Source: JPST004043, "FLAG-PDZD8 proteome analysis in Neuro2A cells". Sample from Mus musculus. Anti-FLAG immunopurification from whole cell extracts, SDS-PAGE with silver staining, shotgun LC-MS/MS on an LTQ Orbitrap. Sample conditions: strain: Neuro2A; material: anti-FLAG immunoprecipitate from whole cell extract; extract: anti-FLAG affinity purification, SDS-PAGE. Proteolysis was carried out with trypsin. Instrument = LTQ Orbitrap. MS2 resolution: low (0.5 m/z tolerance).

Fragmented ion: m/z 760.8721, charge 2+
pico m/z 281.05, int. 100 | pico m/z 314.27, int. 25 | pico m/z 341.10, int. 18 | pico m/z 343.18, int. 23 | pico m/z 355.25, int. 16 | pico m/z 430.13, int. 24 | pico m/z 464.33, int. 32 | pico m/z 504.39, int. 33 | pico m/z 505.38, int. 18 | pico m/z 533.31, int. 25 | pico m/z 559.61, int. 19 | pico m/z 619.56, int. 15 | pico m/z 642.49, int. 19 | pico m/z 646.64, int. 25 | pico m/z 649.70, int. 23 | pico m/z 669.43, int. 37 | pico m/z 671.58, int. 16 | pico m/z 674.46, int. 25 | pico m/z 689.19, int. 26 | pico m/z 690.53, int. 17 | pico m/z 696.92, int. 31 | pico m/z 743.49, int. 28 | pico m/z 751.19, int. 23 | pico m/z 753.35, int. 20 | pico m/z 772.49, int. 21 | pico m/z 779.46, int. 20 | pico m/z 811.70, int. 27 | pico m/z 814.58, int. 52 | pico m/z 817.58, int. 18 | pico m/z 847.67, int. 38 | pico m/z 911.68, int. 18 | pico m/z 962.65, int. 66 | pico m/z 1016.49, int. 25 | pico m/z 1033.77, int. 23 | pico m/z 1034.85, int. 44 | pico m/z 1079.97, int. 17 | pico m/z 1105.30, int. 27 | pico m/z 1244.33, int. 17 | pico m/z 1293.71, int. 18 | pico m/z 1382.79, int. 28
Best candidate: MNNKADGTPKTESK
Reliability: 90%
Molecular formula: C61H105N19O24S
Calculated monoisotopic mass: 1519.7301 Da
Protein's organism: Mus musculus
Observed mass: 1519.730 Da
Order taken from the database: M1-K4, G7-K10, T11-K14
Peaks accounted for:
| m/z | ion |
|---|---|
| 343.18 | b3-NH3+ |
| 464.33 | y4+ |
| 559.61 | b5+ |
| 671.58 | y6-H2O+ |
| 674.46 | b6+ |
| 772.49 | y7-H2O+ |
| 814.58 | b8-H2O+ |
| 847.67 | y8+ |
| 911.68 | b9-H2O+ |
| 962.65 | y9+ |
| 1033.77 | y10+ |